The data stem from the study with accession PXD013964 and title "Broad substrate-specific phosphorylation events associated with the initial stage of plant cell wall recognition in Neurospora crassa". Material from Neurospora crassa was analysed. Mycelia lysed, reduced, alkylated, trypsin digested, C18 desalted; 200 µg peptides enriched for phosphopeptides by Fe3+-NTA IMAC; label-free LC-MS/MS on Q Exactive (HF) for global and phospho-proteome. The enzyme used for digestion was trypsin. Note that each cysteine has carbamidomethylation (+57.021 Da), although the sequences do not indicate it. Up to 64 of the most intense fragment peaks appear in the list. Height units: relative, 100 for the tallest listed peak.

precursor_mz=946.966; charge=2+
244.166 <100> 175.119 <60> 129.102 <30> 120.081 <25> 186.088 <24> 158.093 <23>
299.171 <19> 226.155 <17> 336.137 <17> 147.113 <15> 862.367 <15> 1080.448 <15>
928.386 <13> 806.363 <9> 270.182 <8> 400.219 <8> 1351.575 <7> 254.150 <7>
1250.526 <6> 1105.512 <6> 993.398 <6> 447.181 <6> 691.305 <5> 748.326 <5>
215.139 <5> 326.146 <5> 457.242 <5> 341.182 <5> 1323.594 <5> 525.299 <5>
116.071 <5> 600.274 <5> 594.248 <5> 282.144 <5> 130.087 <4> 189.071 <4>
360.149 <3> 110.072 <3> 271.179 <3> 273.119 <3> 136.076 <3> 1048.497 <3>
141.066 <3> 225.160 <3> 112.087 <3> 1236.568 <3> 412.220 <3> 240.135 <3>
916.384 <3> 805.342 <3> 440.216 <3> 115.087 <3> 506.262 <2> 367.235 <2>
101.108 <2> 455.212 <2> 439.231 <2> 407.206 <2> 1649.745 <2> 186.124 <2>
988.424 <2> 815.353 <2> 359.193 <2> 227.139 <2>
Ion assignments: 147.113 (y1 +K); 244.166 (y2 +P); 359.193 (y3 +D); 506.262 (y4 +F); 806.363 (y8); 1048.497 (y11 +GGK); 1105.512 (y12 +G); 1236.568 (y13 +M); 1323.594 (y14 +S); 186.088 (b2 +NA); 299.171 (b3 +L); 400.219 (b4 +T); 457.242 (b5 +G); 1649.745 (b18); 129.102 (y1-H2O); 130.087 (y1-NH3); 226.155 (y2-H2O); 227.139 (y2-NH3); 341.182 (y3-H2O); 282.144 (b3-NH3); 439.231 (b5-H2O); 440.216 (b5-NH3); 158.093 (a2); 271.179 (a3); 186.124 (internal GK); 189.071 (internal MG); 215.139 (internal LT); 101.108 (K immonium); 120.081 (F immonium)
Rank 1: NALTGLSMGGGKGGADFDPK - 0.99
PTMs: none
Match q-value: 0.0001
Protein match: NADP-specific glutamate dehydrogenase (gdh, P00369)
Residues: 103-122
Precursor neutral mass: 1891.917 Da